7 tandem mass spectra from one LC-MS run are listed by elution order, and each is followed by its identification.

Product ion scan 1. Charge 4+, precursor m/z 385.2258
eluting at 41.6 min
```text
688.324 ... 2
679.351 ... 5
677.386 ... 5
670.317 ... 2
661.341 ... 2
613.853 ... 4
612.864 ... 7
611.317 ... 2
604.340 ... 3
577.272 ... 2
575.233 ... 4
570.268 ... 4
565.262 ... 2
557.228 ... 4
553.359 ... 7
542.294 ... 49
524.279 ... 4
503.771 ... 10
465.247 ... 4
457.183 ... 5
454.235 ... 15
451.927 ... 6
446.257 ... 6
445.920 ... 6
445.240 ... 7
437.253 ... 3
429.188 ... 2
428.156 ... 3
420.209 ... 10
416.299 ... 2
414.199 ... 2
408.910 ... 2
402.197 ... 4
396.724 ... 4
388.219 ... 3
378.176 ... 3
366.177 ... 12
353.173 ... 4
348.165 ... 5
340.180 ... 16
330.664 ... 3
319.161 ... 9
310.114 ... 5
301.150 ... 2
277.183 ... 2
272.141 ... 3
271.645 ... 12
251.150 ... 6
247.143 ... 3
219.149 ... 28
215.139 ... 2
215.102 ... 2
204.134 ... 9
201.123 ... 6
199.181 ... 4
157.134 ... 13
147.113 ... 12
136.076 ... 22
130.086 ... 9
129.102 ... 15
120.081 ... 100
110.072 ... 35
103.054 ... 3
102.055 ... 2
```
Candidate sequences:
1. AIESSRDLLHRIK (good, 90%)
From protein: Serine beta-lactamase-like protein LACTB, mitochondrial (Lactb, Q9EP89)
Annotated peaks: 102.055 -> immonium E | 110.072 -> immonium H | 129.102 -> y1-H2O | 130.086 -> y1-NH3 | 147.113 -> y1 | 157.134 -> a2 | 277.183 -> y4^2+ | 408.910 -> y10^3+ | 416.299 -> y3 | 451.927 -> y11^3+ | 553.359 -> y4 | 612.864 -> y10^2+ | 677.386 -> y11^2+

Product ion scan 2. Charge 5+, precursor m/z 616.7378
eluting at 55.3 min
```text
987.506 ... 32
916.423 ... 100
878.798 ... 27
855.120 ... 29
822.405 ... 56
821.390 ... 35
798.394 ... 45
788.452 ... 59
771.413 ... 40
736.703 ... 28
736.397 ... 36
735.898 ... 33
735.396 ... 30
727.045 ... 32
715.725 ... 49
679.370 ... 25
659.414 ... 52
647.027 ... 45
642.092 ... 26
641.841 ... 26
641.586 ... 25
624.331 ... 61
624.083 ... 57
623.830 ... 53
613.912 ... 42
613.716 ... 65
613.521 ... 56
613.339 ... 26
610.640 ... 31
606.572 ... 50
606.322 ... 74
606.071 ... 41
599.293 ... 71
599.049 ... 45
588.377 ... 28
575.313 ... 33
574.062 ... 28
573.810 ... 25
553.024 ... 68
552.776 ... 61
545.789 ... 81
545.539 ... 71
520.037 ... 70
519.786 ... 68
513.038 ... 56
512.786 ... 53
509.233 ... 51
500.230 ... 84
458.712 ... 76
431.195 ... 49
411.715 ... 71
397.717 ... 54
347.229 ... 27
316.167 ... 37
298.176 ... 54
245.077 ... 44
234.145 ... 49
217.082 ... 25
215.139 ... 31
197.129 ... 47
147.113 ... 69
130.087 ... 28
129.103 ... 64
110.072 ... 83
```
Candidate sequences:
1. IERQGTHITVVAHSRPVGHCLEAAAVLSK (good, 90%)
From protein: Pyruvate dehydrogenase E1 component subunit beta, mitochondrial (Pdhb, Q9D051)
Annotated peaks: 110.072 -> immonium H | 129.103 -> y1-H2O | 130.087 -> y1-NH3 | 147.113 -> y1 | 215.139 -> a2 | 234.145 -> y2 | 347.229 -> y3 | 411.715 -> b7^2+ | 588.377 -> y6 | 613.339 -> precursor-NH3^5+ | 647.027 -> b18^3+ | 659.414 -> y7 | 715.725 -> y21^3+ | 727.045 -> b20^3+ | 788.452 -> y8 | 855.120 -> b24^3+ | 878.798 -> b25^3+

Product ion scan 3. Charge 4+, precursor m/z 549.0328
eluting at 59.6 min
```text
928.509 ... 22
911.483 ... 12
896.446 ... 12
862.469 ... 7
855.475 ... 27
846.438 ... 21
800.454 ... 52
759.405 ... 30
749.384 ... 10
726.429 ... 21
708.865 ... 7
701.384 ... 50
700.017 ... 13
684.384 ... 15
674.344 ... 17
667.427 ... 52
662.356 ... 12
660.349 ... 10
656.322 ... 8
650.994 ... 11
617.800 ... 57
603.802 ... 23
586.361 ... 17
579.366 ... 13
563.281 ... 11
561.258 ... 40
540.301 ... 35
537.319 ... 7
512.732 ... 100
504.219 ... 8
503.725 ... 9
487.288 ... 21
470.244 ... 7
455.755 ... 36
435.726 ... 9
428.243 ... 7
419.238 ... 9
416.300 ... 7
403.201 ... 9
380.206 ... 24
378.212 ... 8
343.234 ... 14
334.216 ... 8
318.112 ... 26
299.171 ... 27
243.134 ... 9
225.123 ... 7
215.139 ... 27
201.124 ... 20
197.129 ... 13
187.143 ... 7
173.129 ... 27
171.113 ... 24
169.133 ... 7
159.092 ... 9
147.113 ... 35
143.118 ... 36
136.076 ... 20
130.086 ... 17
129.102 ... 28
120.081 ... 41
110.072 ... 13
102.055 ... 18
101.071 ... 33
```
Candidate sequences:
1. GRHRGSEEDPLLSPVETWK (good, 90%)
From protein: Rho GTPase-activating protein 5 (Arhgap5, P97393)
Annotated peaks: 102.055 -> immonium E | 110.072 -> immonium H | 129.102 -> y1-H2O | 130.086 -> y1-NH3 | 147.113 -> y1 | 159.092 -> immonium W | 380.206 -> y6^2+ | 503.725 -> b9-H2O^2+ | 504.219 -> b9-NH3^2+ | 512.732 -> b9^2+ | 561.258 -> b10^2+ | 563.281 -> y4 | 617.800 -> b11^2+ | 662.356 -> y5 | 674.344 -> b12^2+ | 759.405 -> y6 | 846.438 -> y7
Looks chimeric with: ELEFYLRK, charge 2, m/z 549.31; its peaks: 243.134 -> b2 | 416.300 -> y3 | 579.366 -> y4 | 726.429 -> y5 | 855.475 -> y6

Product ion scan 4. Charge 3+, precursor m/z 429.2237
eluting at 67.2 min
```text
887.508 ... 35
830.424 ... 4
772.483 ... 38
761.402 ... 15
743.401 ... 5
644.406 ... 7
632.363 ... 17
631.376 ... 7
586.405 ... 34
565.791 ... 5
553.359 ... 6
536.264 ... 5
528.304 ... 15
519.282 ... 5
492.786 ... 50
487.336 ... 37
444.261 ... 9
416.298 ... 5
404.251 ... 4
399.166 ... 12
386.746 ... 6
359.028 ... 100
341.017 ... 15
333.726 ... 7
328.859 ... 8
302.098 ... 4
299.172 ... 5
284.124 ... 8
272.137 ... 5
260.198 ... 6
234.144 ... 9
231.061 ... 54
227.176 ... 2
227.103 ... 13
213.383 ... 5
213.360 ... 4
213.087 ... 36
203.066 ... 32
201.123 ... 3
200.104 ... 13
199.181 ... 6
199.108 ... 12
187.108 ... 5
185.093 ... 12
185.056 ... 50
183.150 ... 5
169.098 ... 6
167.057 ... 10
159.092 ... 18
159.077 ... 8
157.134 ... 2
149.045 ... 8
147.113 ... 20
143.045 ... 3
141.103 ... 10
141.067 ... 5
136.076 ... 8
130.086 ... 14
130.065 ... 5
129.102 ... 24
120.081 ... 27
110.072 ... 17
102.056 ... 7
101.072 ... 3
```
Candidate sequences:
1. DDAPDWVARIK (firm, 99%)
From protein: Amidophosphoribosyltransferase (Ppat, Q8CIH9)
Annotated peaks: 129.102 -> y1-H2O | 130.086 -> y1-NH3 | 141.103 -> int. AP-CO | 147.113 -> y1 | 159.092 -> immonium W | 169.098 -> int. AP | 185.093 -> int. PD-CO | 203.066 -> a2 | 213.087 -> int. PD | 231.061 -> b2 | 260.198 -> y2 | 284.124 -> int. DAP | 302.098 -> b3 | 328.859 -> y8^3+ | 386.746 -> y6^2+ | 399.166 -> int. PDW | 416.298 -> y3 | 444.261 -> y7^2+ | 487.336 -> y4 | 492.786 -> y8^2+ | 528.304 -> y9^2+ | 586.405 -> y5 | 772.483 -> y6 | 887.508 -> y7

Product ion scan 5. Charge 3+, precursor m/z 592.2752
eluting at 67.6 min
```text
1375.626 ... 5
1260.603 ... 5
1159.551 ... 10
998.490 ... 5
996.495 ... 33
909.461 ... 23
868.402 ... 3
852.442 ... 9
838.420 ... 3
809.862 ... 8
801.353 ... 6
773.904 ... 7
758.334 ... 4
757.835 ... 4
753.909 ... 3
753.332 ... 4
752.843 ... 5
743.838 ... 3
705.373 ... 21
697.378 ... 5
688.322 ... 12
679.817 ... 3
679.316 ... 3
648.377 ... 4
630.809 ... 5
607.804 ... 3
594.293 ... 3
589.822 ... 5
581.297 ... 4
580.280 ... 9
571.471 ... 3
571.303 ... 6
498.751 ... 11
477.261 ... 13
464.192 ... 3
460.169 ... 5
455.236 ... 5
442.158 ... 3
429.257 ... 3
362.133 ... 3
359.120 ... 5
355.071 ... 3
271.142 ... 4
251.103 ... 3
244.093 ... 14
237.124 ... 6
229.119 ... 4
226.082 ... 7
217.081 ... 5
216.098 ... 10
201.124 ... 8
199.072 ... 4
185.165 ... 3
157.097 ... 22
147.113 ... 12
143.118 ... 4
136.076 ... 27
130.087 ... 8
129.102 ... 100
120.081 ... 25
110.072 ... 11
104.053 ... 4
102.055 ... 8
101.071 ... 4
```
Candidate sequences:
1. GVNEDTYSGFLDCARK (firm, 99%)
From protein: Mitochondrial glutamate carrier 1 (Slc25a22, Q9D6M3)
Annotated peaks: 102.055 -> immonium E | 120.081 -> immonium F | 129.102 -> a2 | 130.087 -> y1-NH3 | 136.076 -> immonium Y | 147.113 -> y1 | 157.097 -> b2 | 199.072 -> int. DT-H2O | 201.124 -> int. LD-CO | 216.098 -> int. NE-CO | 217.081 -> int. DT | 226.082 -> int. NE-H2O | 229.119 -> int. LD | 244.093 -> int. NE | 251.103 -> int. YS | 271.142 -> b3 | 359.120 -> int. NED | 455.236 -> y8^2+ | 460.169 -> int. NEDT | 477.261 -> y4 | 498.751 -> y9^2+ | 580.280 -> y10^2+ | 630.809 -> y11^2+ | 679.316 -> y12-H2O^2+ | 679.817 -> y12-H2O^2+ isotope | 688.322 -> y12^2+ | 705.373 -> y6 | 743.838 -> y13-H2O^2+ | 752.843 -> y13^2+ | 801.353 -> y14-NH3^2+ | 809.862 -> y14^2+ | 852.442 -> y7 | 909.461 -> y8 | 996.495 -> y9 | 1159.551 -> y10 | 1260.603 -> y11 | 1375.626 -> y12

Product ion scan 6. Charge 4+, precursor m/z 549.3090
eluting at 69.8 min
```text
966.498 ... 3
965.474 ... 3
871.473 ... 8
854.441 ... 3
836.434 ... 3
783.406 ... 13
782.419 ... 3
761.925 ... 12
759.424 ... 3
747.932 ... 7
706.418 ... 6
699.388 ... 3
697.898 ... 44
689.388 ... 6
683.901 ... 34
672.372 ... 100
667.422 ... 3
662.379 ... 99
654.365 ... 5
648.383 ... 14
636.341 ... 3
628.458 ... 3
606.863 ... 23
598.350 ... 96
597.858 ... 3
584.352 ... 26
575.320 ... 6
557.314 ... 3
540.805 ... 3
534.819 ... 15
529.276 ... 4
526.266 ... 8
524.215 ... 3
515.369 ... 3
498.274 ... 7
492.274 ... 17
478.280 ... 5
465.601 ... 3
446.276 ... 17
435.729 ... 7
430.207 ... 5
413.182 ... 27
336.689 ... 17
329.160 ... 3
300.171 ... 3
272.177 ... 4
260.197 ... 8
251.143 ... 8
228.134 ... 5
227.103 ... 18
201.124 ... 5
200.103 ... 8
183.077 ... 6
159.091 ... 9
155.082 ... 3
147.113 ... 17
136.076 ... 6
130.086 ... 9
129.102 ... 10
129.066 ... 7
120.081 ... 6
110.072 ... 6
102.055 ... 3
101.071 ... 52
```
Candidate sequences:
1. GRDTVQGRIIVQAQPEWLK (firm, 99%)
From protein: Contactin-2 (Cntn2, Q61330)
Annotated peaks: 101.071 -> immonium Q | 102.055 -> immonium E | 129.102 -> y1-H2O | 130.086 -> y1-NH3 | 147.113 -> y1 | 159.091 -> immonium W | 200.103 -> int. QA | 201.124 -> int. TV | 227.103 -> int. PE | 228.134 -> int. VQ | 260.197 -> y2 | 272.177 -> int. WL-CO | 300.171 -> int. WL | 329.160 -> b3 | 336.689 -> y5^2+ | 413.182 -> b4-NH3 | 430.207 -> b4 | 435.729 -> b8^2+ | 446.276 -> y3 | 465.601 -> b13^3+ | 492.274 -> b9^2+ | 526.266 -> int. PEWL | 529.276 -> b5 | 557.314 -> y4-H2O | 575.320 -> y4 | 598.350 -> b11^2+ | 654.365 -> y5-H2O | 662.379 -> b12^2+ | 672.372 -> y5 | 689.388 -> b13-NH3^2+ | 697.898 -> b13^2+ | 761.925 -> b14^2+ | 782.419 -> y6-H2O | 783.406 -> y6-NH3 | 854.441 -> y7-NH3 | 871.473 -> y7

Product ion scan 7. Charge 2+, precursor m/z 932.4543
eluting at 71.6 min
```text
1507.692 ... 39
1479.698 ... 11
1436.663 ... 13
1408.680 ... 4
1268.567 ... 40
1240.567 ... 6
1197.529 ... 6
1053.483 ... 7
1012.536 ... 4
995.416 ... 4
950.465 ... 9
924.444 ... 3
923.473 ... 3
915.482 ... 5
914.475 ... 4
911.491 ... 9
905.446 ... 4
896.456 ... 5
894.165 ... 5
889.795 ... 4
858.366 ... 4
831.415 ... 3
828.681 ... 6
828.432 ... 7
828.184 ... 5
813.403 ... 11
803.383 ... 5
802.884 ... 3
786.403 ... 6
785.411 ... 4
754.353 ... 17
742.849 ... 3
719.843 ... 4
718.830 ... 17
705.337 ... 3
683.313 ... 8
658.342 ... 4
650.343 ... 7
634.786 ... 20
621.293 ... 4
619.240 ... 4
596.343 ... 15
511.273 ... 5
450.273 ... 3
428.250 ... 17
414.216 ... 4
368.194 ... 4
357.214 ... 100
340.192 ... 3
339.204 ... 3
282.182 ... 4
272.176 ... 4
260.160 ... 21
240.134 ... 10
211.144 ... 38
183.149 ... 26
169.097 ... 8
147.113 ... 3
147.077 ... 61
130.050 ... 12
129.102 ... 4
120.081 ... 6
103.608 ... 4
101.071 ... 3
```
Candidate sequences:
1. WLNVHYHCSGAPAAPLQ (firm, 99%)
From protein: Calcium/calmodulin-dependent protein kinase type II subunit gamma (Camk2g, Q923T9)
Annotated peaks: 101.071 -> immonium Q | 130.050 -> y1-NH3 | 147.077 -> y1 | 169.097 -> int. AP | 183.149 -> int. PL-CO | 211.144 -> int. PL | 240.134 -> int. APA | 260.160 -> y2 | 272.176 -> a2 | 282.182 -> int. APL | 339.204 -> y3-H2O | 340.192 -> y3-NH3 | 357.214 -> y3 | 414.216 -> b3 | 428.250 -> y4 | 450.273 -> int. PAAPL | 596.343 -> y6 | 634.786 -> b11^2+ | 650.343 -> b5 | 683.313 -> b12^2+ | 718.830 -> b13^2+ | 754.353 -> b14^2+ | 785.411 -> a6 | 802.884 -> b15^2+ | 803.383 -> b15^2+ isotope | 813.403 -> b6 | 950.465 -> b7 | 1053.483 -> b8 | 1197.529 -> b10 | 1240.567 -> a11 | 1268.567 -> b11 | 1436.663 -> b13 | 1479.698 -> a14 | 1507.692 -> b14

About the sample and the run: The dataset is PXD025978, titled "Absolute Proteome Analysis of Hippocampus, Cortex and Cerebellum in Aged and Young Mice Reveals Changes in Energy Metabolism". The sample was prepared from Mus musculus. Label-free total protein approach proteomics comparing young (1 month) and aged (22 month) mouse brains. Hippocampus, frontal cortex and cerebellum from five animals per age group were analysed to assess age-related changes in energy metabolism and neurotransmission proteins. Sample conditions: strain: C57BL/10J; extract: SDS lysate, MED FASP LysC and trypsin digest. Digestion was done with trypsin. The measurements used Q Exactive HF as the mass spectrometer and HCD for fragmentation.